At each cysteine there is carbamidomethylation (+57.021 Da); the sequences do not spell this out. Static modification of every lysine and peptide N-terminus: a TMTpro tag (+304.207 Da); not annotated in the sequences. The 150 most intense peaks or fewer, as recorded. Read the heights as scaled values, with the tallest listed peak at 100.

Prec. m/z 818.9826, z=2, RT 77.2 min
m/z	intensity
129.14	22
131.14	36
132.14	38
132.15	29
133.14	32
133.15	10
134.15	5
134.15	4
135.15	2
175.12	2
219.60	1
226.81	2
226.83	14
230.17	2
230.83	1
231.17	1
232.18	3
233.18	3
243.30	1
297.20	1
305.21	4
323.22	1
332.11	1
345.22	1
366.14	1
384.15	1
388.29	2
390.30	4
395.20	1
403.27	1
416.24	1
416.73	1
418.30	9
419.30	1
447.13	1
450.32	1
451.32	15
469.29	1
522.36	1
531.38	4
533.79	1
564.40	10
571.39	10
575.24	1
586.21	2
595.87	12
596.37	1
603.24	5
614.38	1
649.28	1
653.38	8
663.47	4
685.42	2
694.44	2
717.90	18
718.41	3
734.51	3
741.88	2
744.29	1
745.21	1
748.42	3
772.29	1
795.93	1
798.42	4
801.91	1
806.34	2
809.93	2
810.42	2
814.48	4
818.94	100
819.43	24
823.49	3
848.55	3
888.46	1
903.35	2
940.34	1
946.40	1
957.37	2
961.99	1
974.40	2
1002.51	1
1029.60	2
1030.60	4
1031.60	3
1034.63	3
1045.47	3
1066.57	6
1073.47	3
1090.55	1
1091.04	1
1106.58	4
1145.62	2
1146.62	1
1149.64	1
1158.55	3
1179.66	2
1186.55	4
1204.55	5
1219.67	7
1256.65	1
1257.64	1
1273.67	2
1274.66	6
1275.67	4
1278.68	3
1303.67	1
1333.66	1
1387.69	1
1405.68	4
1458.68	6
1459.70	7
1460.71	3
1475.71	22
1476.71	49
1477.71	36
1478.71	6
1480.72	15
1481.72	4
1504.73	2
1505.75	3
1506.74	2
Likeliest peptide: IIYEQDLIVAR (99%)
PTMs: only the fixed ones
Formula: C69[13C]7H126N16[15N]2O21
Calculated monoisotopic mass: 1635.9520 Da
Precursor mass error: -0.9 ppm
Explained intensity: 32%
Bonds covered: 8 of 10
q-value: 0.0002
Fragment ions: [(132.14, "tag reporter"), (131.14, "tag reporter"), (133.14, "tag reporter"), (132.15, "tag reporter"), (129.14, "tag reporter"), (133.15, "tag reporter"), (571.39, "y5"), (418.30, "b1"), (1219.67, "y10"), (1066.57, "b6"), (134.15, "tag reporter"), (305.21, "tag ion"), (134.15, "tag reporter"), (390.30, "a1"), (531.38, "b2"), (1106.58, "y9"), (814.48, "y7"), (823.49, "b4"), (175.12, "y1"), (1179.66, "b7"), (694.44, "b3"), (135.15, "tag reporter"), (345.22, "y3"), (419.30, "b1 iso1")]

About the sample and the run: Digestion was done with trypsin. The peptides were measured on Orbitrap Fusion Lumos.